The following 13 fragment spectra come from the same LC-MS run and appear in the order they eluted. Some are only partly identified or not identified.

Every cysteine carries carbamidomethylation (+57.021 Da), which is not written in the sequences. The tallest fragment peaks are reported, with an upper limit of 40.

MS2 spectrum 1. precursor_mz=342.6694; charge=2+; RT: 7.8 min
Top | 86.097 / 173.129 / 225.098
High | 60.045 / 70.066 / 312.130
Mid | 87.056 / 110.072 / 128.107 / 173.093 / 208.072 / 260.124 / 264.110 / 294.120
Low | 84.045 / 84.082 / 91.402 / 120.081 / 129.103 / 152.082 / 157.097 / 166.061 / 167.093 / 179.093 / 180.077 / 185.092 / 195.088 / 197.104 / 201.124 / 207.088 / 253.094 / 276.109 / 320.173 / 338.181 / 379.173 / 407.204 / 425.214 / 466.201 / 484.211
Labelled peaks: y2 +PG 173.093, y3 +S 260.124, b2 +HS 225.098, b3 +L 338.181, b4 +S 425.214, b2-H2O 207.088, b3-H2O 320.173, b4-H2O 407.204, a2 197.104, SP-CO internal 157.097, SL-CO internal 173.129, SP internal 185.092, SL internal 201.124, S immonium 60.045, P immonium 70.066, L/I immonium 86.097, H immonium 110.072
Peptide matches:
* HSLSSPG (prob. 90%)
Formula: C28H45N9O11; Monoisotopic mass: 683.3239 Da; Intensity explained: 76%

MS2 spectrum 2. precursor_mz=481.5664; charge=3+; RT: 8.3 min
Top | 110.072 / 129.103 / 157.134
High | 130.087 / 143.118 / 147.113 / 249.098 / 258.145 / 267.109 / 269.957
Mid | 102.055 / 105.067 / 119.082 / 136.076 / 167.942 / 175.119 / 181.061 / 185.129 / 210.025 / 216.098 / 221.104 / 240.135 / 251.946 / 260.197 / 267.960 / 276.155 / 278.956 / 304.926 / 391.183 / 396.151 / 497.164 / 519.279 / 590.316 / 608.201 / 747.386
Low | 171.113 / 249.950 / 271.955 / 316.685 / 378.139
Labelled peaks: y1 +K 147.113, y2 +E 276.155, y3 +D 391.183, y4 +K 519.279, y5²⁺ +L 316.685, y6 +D 747.386, b2 +AI 185.129, y1-H2O 129.103, y1-NH3 130.087, y2-H2O 258.145, a2 157.134, EHE-H2O internal 378.139, EHE internal 396.151, HEDD internal 497.164, E immonium 102.055, H immonium 110.072
Peptide matches:
* AIEHEDDLKDEK via the M+1 peak (prob. 99%)
Formula: C60H96N16O25; Monoisotopic mass: 1440.6733 Da; Intensity explained: 58%

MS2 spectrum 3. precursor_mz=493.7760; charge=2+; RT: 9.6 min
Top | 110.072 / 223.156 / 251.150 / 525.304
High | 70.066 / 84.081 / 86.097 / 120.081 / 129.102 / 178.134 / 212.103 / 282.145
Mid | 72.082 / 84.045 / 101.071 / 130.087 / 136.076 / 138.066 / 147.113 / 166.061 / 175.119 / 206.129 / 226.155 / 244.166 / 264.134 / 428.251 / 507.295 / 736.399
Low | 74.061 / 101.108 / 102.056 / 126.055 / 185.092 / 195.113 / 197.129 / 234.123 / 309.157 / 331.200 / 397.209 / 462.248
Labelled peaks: y1 +K 147.113, y2 +P 244.166, y3 +S 331.200, y4 +P 428.251, y5 +P 525.304, y7 +PN 736.399, b2 +HL 251.150, b4 +PN 462.248, y1-H2O 129.102, y1-NH3 130.087, y2-H2O 226.155, y5-H2O 507.295, a2 223.156, PS internal 185.092, PP internal 195.113, PN internal 212.103, PPS-H2O internal 264.134, PPS internal 282.145, PNP internal 309.157, P immonium 70.066, K-NH3 immonium 84.081, L/I immonium 86.097, K immonium 101.108, H immonium 110.072
Peptide matches:
* HLPNPPSPK (prob. 99%)
Formula: C45H71N13O12; Monoisotopic mass: 985.5345 Da; Intensity explained: 80%

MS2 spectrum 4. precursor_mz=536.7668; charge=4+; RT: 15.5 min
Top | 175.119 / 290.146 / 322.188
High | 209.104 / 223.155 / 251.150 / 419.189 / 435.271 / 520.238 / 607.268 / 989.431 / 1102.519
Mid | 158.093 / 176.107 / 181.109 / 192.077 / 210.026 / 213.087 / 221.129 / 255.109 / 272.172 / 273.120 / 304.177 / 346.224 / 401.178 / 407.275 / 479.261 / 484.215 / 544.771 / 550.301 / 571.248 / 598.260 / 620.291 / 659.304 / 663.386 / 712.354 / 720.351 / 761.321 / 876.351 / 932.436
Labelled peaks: y1 +R 175.119, y2 +D 290.146, y3 +E 419.189, y4 +T 520.238, y5 +S 607.268, y6 +L 720.351, y8 +PD 932.436, y9²⁺ +R 544.771, y11²⁺ +ND 659.304, b3 +IAH 322.188, b4 +L 435.271, b6 +LD 663.386, b12²⁺ 712.354, y1-NH3 158.093, y2-NH3 273.120, y3-H2O 401.178, b3-H2O 304.177, a4 407.275, AH-CO internal 181.109, AH internal 209.104, PD internal 213.087, HL-CO internal 223.155, HL internal 251.150, HLLD internal 479.261, DRPD internal 484.215
Peptide matches:
* IAHLLDYNDRPDLSTEDR via the M+1 peak (prob. 99%)
Formula: C91H143N27O33; Monoisotopic mass: 2142.0342 Da; Intensity explained: 75%

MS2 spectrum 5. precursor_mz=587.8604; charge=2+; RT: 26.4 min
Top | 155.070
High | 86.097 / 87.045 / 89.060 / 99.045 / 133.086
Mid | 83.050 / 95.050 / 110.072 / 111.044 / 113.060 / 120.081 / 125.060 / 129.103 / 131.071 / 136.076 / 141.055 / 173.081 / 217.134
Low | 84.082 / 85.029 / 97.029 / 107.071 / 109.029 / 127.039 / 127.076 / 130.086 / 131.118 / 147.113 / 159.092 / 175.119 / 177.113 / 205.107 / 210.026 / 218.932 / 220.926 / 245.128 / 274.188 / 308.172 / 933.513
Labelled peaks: -
Peptide matches: no confident match

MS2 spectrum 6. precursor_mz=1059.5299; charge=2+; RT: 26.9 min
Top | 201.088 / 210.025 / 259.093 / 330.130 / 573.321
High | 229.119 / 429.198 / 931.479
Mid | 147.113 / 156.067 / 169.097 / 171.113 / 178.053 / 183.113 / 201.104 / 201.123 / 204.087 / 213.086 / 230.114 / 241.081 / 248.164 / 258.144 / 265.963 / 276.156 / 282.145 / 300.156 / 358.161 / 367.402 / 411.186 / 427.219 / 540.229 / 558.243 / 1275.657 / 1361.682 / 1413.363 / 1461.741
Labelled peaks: y1 +K 147.113, y2 +E 276.156, y5 +PTV 573.321, y8 +TQE 931.479, y12 1361.682, b2 +EV 229.119, b3 +A 300.156, b4 +E 429.198, b5 +E 558.243, y2-H2O 258.144, b3-H2O 282.145, b4-H2O 411.186, b5-H2O 540.229, a2 201.123, VA internal 171.113, AE internal 201.088, TQ internal 230.114, EE-H2O internal 241.081, EE internal 259.093, AEE internal 330.130, EEV internal 358.161, EPTV internal 427.219
Peptide matches:
* EVAEEVVSETITQEPTVEK via the M+1 peak (prob. 99%)
Formula: C90H149N21O37; Monoisotopic mass: 2116.0423 Da; Intensity explained: 76%

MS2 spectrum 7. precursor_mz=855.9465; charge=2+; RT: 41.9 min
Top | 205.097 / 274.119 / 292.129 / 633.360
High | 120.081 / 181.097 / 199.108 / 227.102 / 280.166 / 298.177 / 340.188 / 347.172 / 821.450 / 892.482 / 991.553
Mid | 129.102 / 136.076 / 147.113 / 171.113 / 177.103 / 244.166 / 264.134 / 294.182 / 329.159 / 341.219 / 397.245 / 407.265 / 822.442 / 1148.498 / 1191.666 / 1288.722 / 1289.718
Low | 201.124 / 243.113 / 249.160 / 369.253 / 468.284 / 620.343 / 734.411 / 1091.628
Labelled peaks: y1 +K 147.113, y2 +F 294.182, y3 +L 407.265, y5 +PE 633.360, y6 +T 734.411, y7 +S 821.450, y8 +A 892.482, y9 +V 991.553, y11 +TV 1191.666, y12 +P 1288.722, b2 +FG 205.097, b3 +S 292.129, y1-H2O 129.102, b3-H2O 274.119, a2 177.103, a3 264.134, VA internal 171.113, PT-H2O internal 181.097, PT internal 199.108, TV internal 201.124, PE internal 227.102, PTV-H2O internal 280.166, PTV internal 298.177, PEL internal 340.188, PTVV internal 397.245, PTVVA internal 468.284, F immonium 120.081, y12 isotope 1289.718
Peptide matches:
* FGSMPTVVASTPELFK (prob. 99%)
Formula: C79H123N17O23S; Monoisotopic mass: 1709.8698 Da; Intensity explained: 87%

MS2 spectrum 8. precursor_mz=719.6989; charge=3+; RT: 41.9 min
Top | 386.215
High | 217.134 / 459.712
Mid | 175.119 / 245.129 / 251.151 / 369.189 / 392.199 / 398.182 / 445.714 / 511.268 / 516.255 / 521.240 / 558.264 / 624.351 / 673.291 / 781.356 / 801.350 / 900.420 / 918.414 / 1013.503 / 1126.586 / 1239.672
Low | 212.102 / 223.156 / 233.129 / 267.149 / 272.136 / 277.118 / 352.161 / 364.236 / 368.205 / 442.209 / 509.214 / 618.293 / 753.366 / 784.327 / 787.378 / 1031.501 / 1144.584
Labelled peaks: y1 +R 175.119, y3 +PN 386.215, y5 +GD 558.264, y6 +D 673.291, y7 +Q 801.350, y8 +V 900.420, y9 +I 1013.503, y10 +I 1126.586, y11 +L 1239.672, b2 +PF 245.129, b3 +F 392.199, b4 +E 521.240, b5 +P 618.293, b6 +Y 781.356, b7 +H 918.414, b7²⁺ 459.712, b8 +L 1031.501, b8²⁺ 516.255, b9 +I 1144.584, y2-NH3 272.136, y3-H2O 368.205, y3-NH3 369.189, y7-NH3 784.327, a2 217.134, a6 753.366, PN internal 212.102, HL-CO internal 223.156, HL internal 251.151, FE internal 277.118, HLI internal 364.236, PYH internal 398.182, PYHL internal 511.268, PYHLI internal 624.351
Peptide matches:
* PFFEPYHLIIVQDGDPNR (prob. 99%)
Formula: C101H145N25O28; Monoisotopic mass: 2156.0691 Da; Intensity explained: 93%

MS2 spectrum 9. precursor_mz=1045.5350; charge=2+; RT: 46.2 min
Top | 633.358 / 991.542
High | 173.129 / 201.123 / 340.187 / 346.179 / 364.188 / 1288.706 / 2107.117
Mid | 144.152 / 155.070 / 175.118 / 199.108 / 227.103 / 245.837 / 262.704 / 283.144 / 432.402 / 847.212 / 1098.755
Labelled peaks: y5 633.358, y9 991.542, y12 +PTV 1288.706, b2 +SL 201.123, b3 +Y 364.188, b3-H2O 346.179, a2 173.129, PT internal 199.108, PE internal 227.103, PEL internal 340.187
Peptide matches:
* SLYFGSM(+15.99)PTVVASTPELFK (prob. 90%)
Formula: C97H148N20O29S; Monoisotopic mass: 2089.0442 Da; Intensity explained: 71%

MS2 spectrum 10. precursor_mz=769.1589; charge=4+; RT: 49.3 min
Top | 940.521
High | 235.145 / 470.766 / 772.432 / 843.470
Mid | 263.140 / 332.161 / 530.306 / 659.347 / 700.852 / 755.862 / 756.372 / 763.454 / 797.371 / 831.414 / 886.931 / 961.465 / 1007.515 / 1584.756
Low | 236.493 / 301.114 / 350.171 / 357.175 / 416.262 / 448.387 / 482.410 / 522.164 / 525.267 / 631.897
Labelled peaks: y3 +IQR 416.262, y4 +N 530.306, y5 +E 659.347, y6 +L 772.432, y7 +A 843.470, y8 +P 940.521, y8²⁺ 470.766, b2 +YV 263.140, b3 +S 350.171, b14³⁺ 525.267, b16²⁺ +AQ 886.931, b3-H2O 332.161, a2 235.145, GNE internal 301.114, LEN internal 357.175
Peptide matches:
* YVSVGNEVKPEHSFAQFLVPALENIQR via the M+2 peak (prob. 90%)
Formula: C140H215N37O41; Monoisotopic mass: 3070.5876 Da; Intensity explained: 76%

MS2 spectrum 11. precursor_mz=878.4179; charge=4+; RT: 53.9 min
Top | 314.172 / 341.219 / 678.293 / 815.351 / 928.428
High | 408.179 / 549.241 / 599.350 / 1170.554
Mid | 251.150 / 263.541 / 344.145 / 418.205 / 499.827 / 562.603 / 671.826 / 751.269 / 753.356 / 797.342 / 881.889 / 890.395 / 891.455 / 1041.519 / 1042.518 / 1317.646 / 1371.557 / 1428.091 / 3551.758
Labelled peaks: y3 +NER 418.205, y4 +M 549.241, y5 +E 678.293, y6 +H 815.351, y6²⁺ 408.179, y7 +L 928.428, y8 +L 1041.519, y9 +E 1170.554, y10 +F 1317.646, b3 +DVV 314.172, y6-H2O 797.342, HL internal 251.150, VED internal 344.145, y8 isotope 1042.518
Peptide matches:
* DVVVSHLDSGRPVDDEGVEDAFELLHEMNER via the M+2 peak (prob. 90%)
Formula: C148H230N42O55S; Monoisotopic mass: 3507.6212 Da; Intensity explained: 67%

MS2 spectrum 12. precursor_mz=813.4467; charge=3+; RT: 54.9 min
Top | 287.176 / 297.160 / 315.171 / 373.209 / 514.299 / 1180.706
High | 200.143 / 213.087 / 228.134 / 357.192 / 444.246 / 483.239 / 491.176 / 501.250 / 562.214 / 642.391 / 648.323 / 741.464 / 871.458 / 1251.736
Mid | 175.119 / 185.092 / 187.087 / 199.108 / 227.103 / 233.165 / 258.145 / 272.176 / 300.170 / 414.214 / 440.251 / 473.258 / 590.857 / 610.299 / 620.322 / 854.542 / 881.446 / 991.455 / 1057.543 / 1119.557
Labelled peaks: y1 +R 175.119, y4 +PLE 514.299, y5 +K 642.391, y6 +V 741.464, y7 +L 854.542, y10 +PTQ 1180.706, y10²⁺ 590.857, y11 +A 1251.736, y15²⁺ 871.458, b3 +GLW 357.192, WLN internal 414.214, PTQL internal 440.251, PDYD internal 491.176, PDYDA internal 562.214
Peptide matches:
* GLWLNIPDYDAPTQLVKPLER (prob. 90%)
Formula: C113H176N28O32; Monoisotopic mass: 2437.3005 Da; Intensity explained: 36%

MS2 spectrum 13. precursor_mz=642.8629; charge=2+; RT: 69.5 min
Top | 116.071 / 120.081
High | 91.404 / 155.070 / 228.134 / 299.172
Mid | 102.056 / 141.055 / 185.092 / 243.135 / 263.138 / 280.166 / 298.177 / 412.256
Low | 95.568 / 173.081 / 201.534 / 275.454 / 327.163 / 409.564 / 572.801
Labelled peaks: y1 +P 116.071, y2 +F 263.138, b2 +IN 228.134, b3 +A 299.172, b4 +L 412.256, PS internal 185.092, IE internal 243.135, LPS-H2O internal 280.166, LPS internal 298.177, E immonium 102.056, F immonium 120.081
Peptide matches:
* INALPSIIEAFP (prob. 70%)

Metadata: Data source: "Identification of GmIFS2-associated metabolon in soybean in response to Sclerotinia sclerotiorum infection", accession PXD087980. Organism(s): Glycine max. The study looks for proteins that associate with soybean isoflavone synthase 2 (GmIFS2) in stems infected with Sclerotinia sclerotiorum, to characterise the isoflavonoid metabolon linked to glyceollin biosynthesis. GmIFS2-YFP transgenic plants were pulled down with anti-GFP beads and compared with wild-type extracts spiked with recombinant YFP, with three biological replicates per group. Conditions of this sample: strain: Williams 82; material: stem; genotype: GmIFS2-YFP transgenic; treatment: Sclerotinia sclerotiorum infection; extract: anti-GFP co-immunoprecipitation. The digesting enzyme was trypsin. The spectra were recorded on Q Exactive.